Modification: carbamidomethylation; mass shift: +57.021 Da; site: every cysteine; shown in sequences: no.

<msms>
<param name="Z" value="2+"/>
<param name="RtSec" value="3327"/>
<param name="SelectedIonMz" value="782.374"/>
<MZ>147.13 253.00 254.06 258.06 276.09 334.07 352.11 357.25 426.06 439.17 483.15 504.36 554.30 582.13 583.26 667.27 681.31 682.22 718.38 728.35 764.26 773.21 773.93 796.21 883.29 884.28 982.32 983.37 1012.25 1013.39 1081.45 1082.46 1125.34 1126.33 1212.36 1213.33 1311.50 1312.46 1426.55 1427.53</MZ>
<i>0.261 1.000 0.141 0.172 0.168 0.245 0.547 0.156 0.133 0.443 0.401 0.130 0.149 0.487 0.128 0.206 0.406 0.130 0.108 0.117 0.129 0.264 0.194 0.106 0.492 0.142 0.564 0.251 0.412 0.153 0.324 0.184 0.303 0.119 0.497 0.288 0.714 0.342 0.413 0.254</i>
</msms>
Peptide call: HDVMVVSDEIYEK
P(correct): 99%
PTMs: none; Chemical formula: C68H106N16O24S; Theoretical neutral mass: 1562.7287 Da; Share of listed intensity explained: 88%; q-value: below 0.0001; Species: Filifactor alocis; Order not shown by the fragments: D8-E9
Peaks accounted for:
y1 147.13
y2 276.09
y3 439.17
y6 796.21
y7 883.29
y8 982.32
y9 1081.45
y10 1212.36
y11 1311.50
y12 1426.55
b2 253.00
b3 352.11
b4 483.15
b5 582.13
b9 1012.25
b10 1125.34
y2-H2O 258.06
b3-H2O 334.07
a5 or b10-H2O^2+ 554.30
y5 or b6 681.31
prec-H2O^2+ 773.21
b5 isotope 583.26
y7 isotope 884.28
y8 isotope 983.37
b9 isotope 1013.39
y9 isotope 1082.46
b10 isotope 1126.33
y10 isotope 1213.33
y11 isotope 1312.46
y12 isotope 1427.53

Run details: In terms of species, the sample is from Filifactor alocis. Experimental condition: material: cells; medium: fastidious anaerobe agar; time: 3 days; extract: tryptic digest (PreOmics iST). Cleavage enzyme: trypsin. These are HCD spectra acquired on Orbitrap Fusion. MS2 resolution: low (0.5 m/z tolerance).